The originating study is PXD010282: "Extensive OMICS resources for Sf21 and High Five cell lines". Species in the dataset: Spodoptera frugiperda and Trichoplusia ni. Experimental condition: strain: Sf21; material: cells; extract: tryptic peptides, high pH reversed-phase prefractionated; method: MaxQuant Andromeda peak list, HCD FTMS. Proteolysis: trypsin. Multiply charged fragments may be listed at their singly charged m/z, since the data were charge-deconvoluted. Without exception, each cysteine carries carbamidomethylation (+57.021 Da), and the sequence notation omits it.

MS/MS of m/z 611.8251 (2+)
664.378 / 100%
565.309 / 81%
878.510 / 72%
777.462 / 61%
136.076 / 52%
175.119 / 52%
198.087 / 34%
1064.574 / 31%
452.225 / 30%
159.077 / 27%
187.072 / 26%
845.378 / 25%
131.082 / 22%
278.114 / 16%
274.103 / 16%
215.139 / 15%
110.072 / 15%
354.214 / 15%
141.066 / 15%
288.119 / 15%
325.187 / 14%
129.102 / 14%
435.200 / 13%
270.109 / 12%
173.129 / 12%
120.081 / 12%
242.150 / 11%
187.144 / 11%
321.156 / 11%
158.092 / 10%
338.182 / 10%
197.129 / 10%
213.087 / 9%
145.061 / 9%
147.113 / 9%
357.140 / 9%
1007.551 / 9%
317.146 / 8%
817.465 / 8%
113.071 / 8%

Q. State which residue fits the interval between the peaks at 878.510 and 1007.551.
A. The distance between the peaks is 129.041, which fits the residue mass of glutamate (E), 129.043.

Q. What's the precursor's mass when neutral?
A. M = (m/z − 1.00728) × 2 = 1221.636 Da.

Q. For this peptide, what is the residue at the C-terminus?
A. Arginine, R.

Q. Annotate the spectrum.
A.
131.08,a2
136.08,immonium Y
141.07,b2-18
145.06,int. SG
158.09,y1-17
159.08,b2
175.12,y1
187.07,int. GE
187.14,int. TL-28
197.13,int. TL-18
198.09,b3-18
215.14,int. TL
270.11,int. GET-18
274.10,int. SGE
278.11,int. NY
288.12,int. GET
321.16,y2-17
338.18,y2
435.20,y3-17
452.23,y3
565.31,y4
664.38,y5
777.46,y6
878.51,y7
1007.55,y8
1064.57,y9

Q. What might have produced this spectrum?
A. ASGETLVINYR
P(correct): 99%

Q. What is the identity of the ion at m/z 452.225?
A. That peak, m/z 452.225, is y3: the last 3 residues (NYR), charge 1+.

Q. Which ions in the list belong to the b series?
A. b2.

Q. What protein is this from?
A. Unconventional myosin-IXa isoform X1 (LOC118274396, A0A9R0DC63, Spodoptera frugiperda), residues 452 to 462; number of other genes with the same peptide: 2.

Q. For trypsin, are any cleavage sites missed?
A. No, none.